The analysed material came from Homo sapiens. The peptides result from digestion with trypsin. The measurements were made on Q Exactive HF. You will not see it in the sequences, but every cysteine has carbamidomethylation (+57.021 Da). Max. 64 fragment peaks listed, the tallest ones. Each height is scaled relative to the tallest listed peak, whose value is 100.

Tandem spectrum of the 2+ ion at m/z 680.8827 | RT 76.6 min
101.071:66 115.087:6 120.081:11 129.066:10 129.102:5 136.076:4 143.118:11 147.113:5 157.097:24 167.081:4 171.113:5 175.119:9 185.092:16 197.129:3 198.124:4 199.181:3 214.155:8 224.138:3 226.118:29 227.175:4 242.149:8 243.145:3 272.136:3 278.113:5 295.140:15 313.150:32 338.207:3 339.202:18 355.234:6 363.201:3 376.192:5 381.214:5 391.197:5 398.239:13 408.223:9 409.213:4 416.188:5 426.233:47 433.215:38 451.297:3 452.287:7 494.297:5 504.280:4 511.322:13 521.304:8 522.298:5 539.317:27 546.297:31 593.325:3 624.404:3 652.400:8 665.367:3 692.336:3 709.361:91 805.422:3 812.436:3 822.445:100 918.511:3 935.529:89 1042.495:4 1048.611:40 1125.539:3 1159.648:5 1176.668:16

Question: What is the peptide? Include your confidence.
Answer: SPQLLIYLGSNR
Probability: 99%

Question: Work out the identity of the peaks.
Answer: 822.45 y7, 709.36 y6, 935.53 y8, 101.07 Q immonium, 426.23 b4, 1048.61 y9, 433.22 y4, 313.15 b3, 546.30 y5, 226.12 internal-PQ, 539.32 b5, 157.10 a2, 339.20 internal-PQL, 1176.67 y10, 185.09 b2, 295.14 b3-18, 398.24 a4, 511.32 a5, 143.12 internal-LG-28, 408.22 b4-18, 175.12 y1, 242.15 internal-QL, 652.40 b6, 214.16 internal-QL-28, 521.30 b5-18, 452.29 internal-PQLL, 355.23 internal-QLL, 171.11 internal-LG, 376.19 y3, 1159.65 y10-17, 416.19 y4-17, 136.08 Y immonium, 198.12 internal-PQ-28, 227.18 internal-LL, 167.08 b2-18, 272.14 y2-17, 199.18 internal-LL-28, 918.51 y8-17, 692.34 y6-17, 805.42 y7-17, 624.40 a6

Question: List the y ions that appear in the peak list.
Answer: y1, y3, y4, y5, y6, y7, y8, y9 and y10.

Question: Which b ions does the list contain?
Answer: b2, b3, b4, b5 and b6.

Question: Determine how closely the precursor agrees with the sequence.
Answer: The calculated value is m/z 680.8828, and the resulting error is -0.1 ppm.

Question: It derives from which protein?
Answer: Immunoglobulin kappa variable 2D-28 (IGKV2D-28, P01615), residues 68 to 79.